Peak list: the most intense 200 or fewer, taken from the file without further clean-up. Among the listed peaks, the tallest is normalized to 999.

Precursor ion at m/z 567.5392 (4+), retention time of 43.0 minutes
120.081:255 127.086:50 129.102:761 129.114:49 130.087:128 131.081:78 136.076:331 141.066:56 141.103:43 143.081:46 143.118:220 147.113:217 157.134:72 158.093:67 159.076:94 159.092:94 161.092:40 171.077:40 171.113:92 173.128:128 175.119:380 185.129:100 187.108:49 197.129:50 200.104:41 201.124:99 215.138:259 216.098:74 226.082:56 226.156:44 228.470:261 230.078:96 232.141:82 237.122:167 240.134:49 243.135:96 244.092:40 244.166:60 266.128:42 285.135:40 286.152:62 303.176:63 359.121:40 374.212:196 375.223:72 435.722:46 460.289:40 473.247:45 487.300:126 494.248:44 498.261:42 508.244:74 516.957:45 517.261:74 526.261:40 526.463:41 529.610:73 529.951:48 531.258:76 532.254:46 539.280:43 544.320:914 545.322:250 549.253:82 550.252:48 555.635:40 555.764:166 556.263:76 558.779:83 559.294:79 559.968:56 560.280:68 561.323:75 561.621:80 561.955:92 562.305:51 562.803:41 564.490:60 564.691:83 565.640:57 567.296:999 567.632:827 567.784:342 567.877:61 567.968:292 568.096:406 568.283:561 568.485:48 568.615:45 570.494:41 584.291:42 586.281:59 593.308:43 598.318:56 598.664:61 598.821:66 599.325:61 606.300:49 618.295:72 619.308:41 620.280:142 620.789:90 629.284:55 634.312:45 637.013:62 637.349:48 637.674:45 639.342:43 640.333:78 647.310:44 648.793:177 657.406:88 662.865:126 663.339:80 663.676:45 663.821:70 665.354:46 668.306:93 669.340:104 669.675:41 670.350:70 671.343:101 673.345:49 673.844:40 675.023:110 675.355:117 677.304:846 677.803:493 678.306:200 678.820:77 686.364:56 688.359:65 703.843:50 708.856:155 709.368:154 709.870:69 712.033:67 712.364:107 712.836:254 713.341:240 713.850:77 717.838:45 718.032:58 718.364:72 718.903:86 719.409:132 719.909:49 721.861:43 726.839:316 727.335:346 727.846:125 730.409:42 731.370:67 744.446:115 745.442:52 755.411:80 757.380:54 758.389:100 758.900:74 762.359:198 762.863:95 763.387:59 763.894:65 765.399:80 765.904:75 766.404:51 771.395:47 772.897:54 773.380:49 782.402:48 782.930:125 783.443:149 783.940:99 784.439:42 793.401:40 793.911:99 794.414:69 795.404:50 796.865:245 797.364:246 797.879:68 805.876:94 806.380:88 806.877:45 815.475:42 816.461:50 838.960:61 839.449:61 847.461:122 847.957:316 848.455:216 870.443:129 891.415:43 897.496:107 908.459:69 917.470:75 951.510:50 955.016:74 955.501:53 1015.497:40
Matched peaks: R immonium = 129.11, y1-NH3 = 158.09, a2 = 159.08, y1 = 175.12, int. EGG-H2O = 226.08, int. EGG = 244.09, y2-NH3 = 286.15, y2 = 303.18, int. DEGG = 359.12, y3 = 374.21, y4 = 487.30, y5 = 544.32, y5 iso1 = 545.32, b10²⁺ = 555.76, b10²⁺ iso1 = 556.26, b11²⁺ = 620.28, b12²⁺ = 648.79, y6 = 657.41, b13-H2O²⁺ = 668.31, y14-H2O²⁺ = 671.34, b13²⁺ = 677.30, b13²⁺ iso1 = 677.80, b13²⁺ iso2 = 678.31, b14-H2O²⁺ = 717.84, b14²⁺ = 726.84, b14²⁺ iso1 = 727.34, y7 = 744.45, y7 iso1 = 745.44, b15²⁺ = 762.36, b15²⁺ iso1 = 762.86, b7 = 771.40, b16-H2O²⁺ = 796.87, b16-H2O²⁺ iso1 = 797.36, b16²⁺ = 805.88, b16²⁺ iso1 = 806.38, b16²⁺ iso2 = 806.88, y8 = 815.48, b8-NH3 = 891.42, b8 = 908.46
Likeliest peptide: GEREVVTHSDEGGVASLGLAQR
Posterior probability: 99%
PTMs: none | Chemical formula: C93H155N31O35 | Theoretical neutral mass: 2266.1302 Da | Precursor mass error: -1.1 ppm | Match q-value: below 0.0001 | Taxon: Homo sapiens | Measured neutral mass: 2266.128 Da | Order taken from the database: G1-T7, S9-D10

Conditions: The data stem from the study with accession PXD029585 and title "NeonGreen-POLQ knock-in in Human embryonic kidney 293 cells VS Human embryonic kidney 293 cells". The material is from Homo sapiens. Sample conditions: strain: HEK-293T; material: nuclear extract; extract: mNeonGreen-Trap immunoprecipitation. Proteolysis: trypsin. Spectra from Orbitrap Exploris 480, fragmentation method HCD.